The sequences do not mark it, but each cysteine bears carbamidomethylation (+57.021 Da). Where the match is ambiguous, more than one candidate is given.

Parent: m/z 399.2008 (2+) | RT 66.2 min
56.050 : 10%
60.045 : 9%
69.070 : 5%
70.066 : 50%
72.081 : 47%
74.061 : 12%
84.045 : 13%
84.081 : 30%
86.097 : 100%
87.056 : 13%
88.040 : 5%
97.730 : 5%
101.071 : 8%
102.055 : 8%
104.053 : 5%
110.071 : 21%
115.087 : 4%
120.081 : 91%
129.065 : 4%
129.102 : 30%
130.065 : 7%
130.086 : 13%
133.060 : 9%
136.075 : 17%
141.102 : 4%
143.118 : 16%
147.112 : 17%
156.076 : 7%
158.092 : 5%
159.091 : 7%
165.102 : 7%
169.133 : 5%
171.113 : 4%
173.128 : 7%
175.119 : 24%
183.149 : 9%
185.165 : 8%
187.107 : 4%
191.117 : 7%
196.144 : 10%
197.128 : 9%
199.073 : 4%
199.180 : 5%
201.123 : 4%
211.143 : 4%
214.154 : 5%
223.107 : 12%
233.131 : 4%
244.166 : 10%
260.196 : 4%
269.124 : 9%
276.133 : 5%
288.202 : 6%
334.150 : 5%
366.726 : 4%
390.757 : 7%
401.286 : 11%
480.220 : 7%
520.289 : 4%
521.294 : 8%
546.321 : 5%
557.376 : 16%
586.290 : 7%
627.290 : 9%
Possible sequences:
1) GIFSSMR [80%]
Annotation:
56.050 : 10% n/a
60.045 : 9% imm(S)
69.070 : 5% n/a
70.066 : 50% n/a
72.081 : 47% n/a
74.061 : 12% n/a
84.045 : 13% n/a
84.081 : 30% n/a
86.097 : 100% imm(L/I)
87.056 : 13% n/a
88.040 : 5% n/a
97.730 : 5% n/a
101.071 : 8% n/a
102.055 : 8% n/a
104.053 : 5% imm(M)
110.071 : 21% n/a
115.087 : 4% n/a
120.081 : 91% imm(F)
129.065 : 4% n/a
129.102 : 30% n/a
130.065 : 7% n/a
130.086 : 13% n/a
133.060 : 9% n/a
136.075 : 17% n/a
141.102 : 4% n/a
143.118 : 16% a2
147.112 : 17% n/a
156.076 : 7% n/a
158.092 : 5% y1-NH3
159.091 : 7% n/a
165.102 : 7% n/a
169.133 : 5% n/a
171.113 : 4% b2
173.128 : 7% n/a
175.119 : 24% y1
183.149 : 9% n/a
185.165 : 8% n/a
187.107 : 4% n/a
191.117 : 7% n/a
196.144 : 10% n/a
197.128 : 9% n/a
199.073 : 4% n/a
199.180 : 5% n/a
201.123 : 4% n/a
211.143 : 4% n/a
214.154 : 5% n/a
223.107 : 12% n/a
233.131 : 4% n/a
244.166 : 10% n/a
260.196 : 4% n/a
269.124 : 9% n/a
276.133 : 5% n/a
288.202 : 6% n/a
334.150 : 5% n/a
366.726 : 4% n/a
390.757 : 7% n/a
401.286 : 11% n/a
480.220 : 7% y4
520.289 : 4% n/a
521.294 : 8% n/a
546.321 : 5% n/a
557.376 : 16% n/a
586.290 : 7% n/a
627.290 : 9% y5

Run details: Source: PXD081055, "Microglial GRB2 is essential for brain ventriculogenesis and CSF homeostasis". The sample was obtained from Mus musculus. The sample: material: whole brain; genotype: wild type (Grb2 fl/fl control). Proteolysis: trypsin. Spectra from Q Exactive Plus, fragmentation method HCD.